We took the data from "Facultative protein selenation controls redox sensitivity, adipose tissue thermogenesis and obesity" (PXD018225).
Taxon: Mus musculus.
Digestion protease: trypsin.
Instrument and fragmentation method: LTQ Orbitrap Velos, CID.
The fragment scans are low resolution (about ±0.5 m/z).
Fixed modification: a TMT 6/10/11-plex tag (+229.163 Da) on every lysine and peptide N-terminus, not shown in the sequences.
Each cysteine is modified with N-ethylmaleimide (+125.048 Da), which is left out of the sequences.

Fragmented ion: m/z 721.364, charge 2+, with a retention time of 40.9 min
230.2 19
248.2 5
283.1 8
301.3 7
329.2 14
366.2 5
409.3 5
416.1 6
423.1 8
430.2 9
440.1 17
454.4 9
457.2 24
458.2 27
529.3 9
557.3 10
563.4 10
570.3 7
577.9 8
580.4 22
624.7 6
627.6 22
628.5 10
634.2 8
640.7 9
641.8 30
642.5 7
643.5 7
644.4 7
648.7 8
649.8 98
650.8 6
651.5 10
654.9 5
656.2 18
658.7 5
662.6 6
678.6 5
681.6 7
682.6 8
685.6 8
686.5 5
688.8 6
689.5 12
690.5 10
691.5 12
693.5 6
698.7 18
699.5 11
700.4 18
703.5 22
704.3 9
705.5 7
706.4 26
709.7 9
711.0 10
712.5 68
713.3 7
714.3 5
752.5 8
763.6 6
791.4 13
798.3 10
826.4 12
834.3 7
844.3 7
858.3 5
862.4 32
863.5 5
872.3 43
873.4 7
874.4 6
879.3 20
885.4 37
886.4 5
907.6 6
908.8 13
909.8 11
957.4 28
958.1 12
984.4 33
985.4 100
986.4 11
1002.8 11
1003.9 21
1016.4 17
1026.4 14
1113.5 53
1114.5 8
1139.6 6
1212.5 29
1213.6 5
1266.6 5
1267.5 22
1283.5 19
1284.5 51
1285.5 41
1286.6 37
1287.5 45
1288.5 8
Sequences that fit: {"CVSCLPGQR": 0.99}
Modifications: only the fixed ones; Theoretical neutral mass: 1440.7056 Da; Share of listed intensity explained: 29%; Bond coverage: 7 of 8; Organism: Mus musculus; Precursor neutral mass: 1440.713 Da; Order taken from the database: P6-G7
What each peak is:
457.2	y4
570.3	y5
798.3	y6
885.4	y7
984.4	y8
458.2	b1
557.3	b2
644.4	b3
872.3	b4
985.4	b5
1139.6	b7
1267.5	b8
430.2	a1
529.3	a2
844.3	a4
957.4	a5
712.5	precursor-18^2+
873.4	b4 isotope
886.4	y7 isotope
986.4	b5 isotope